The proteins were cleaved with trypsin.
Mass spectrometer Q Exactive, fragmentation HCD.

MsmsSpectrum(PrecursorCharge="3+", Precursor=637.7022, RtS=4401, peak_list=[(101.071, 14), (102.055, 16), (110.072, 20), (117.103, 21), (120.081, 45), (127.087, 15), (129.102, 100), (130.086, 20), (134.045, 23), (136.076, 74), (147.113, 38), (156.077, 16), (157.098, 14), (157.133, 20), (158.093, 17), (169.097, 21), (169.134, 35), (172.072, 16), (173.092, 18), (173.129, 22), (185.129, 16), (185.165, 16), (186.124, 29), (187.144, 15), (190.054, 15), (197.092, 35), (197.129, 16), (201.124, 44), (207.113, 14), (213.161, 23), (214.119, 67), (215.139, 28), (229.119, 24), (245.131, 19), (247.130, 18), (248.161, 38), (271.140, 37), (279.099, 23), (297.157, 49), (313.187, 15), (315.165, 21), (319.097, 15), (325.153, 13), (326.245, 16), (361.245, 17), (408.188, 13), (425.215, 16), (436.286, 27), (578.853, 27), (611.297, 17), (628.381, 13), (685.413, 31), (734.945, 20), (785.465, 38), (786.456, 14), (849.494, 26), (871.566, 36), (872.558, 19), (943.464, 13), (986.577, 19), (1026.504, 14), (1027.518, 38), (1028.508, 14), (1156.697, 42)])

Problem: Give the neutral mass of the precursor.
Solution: M = (m/z − 1.00728) × 3 = 1910.085 Da.

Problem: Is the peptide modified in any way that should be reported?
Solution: None.

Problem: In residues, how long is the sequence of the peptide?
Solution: 19 amino acid residues.

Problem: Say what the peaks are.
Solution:
ion	m/z
y1 +K	147.11
y2 +T	248.16
y3 +I	361.25
y8	871.57
y8^2+	436.29
y9 +D	986.58
y11 +GI	1156.70
y11^2+	578.85
y12^2+ +V	628.38
y13^2+ +N	685.41
y14^2+ +V	734.95
y15^2+ +T	785.47
y17^2+ +GA	849.49
b2 +VN	214.12
b3 +G	271.14
y1-H2O	129.10
y1-NH3	130.09
b2-NH3	197.09
b4-NH3	325.15
b5-H2O	425.22
a2	186.12
int TVN-H2O	297.16
int VNV	313.19
int TVN	315.17

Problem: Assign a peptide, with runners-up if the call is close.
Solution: VNGATVNVGIDPSKVVITK (prob. 99%)

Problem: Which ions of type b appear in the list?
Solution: b2 and b3.

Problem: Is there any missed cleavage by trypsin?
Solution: 1 altogether: after K14.

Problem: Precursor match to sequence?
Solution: A theoretical m/z of 637.7018 puts the error at +0.6 ppm.

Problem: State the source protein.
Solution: KOW domain-containing protein (AXG93_3256s1440, A0A176VK13), residues 146 to 164.